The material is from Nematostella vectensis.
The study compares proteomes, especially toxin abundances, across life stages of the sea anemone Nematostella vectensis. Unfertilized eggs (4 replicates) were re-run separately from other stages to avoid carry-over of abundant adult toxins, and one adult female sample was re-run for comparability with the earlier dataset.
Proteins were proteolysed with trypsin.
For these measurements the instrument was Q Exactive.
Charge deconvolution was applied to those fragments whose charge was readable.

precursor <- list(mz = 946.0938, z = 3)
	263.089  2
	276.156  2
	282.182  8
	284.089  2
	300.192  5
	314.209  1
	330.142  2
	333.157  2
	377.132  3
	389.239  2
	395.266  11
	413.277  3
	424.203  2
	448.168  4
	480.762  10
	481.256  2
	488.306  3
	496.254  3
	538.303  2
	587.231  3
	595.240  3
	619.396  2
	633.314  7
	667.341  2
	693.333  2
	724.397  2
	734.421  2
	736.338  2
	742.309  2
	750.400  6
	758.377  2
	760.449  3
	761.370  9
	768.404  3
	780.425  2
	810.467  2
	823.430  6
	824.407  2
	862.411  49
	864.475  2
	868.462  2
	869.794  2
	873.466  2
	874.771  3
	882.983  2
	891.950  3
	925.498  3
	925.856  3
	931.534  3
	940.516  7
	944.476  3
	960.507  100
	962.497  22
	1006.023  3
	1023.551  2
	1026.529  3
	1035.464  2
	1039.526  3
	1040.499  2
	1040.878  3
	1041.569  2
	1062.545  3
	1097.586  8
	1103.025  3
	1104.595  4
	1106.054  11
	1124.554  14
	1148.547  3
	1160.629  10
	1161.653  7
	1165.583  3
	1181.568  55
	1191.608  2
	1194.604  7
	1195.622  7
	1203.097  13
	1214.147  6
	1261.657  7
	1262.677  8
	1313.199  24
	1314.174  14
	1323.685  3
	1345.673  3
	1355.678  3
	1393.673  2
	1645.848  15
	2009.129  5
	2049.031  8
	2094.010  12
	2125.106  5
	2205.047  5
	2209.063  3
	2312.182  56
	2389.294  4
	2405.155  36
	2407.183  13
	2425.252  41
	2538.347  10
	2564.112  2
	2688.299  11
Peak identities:
mz,ion
276.156,y2 +EK
389.239,y3 +L
633.314,y5 +DE
761.370,y6 +Q
862.411,y7 +T
1124.554,y9 +YV
1181.568,y10 +G
263.089,b2 +MM
377.132,b3 +N
448.168,b4 +A
595.240,b5 +F
742.309,b6 +F
Matches:
1. MMNAFFDVLDEDNLGYVTQDELEK - very high, 99%
Mods: none
Calculated mass: 2835.2619 Da
Precursor neutral mass: 2835.260 Da
Order not shown by the fragments: D7-L14, Y16-V17, D20-E21, E23-K24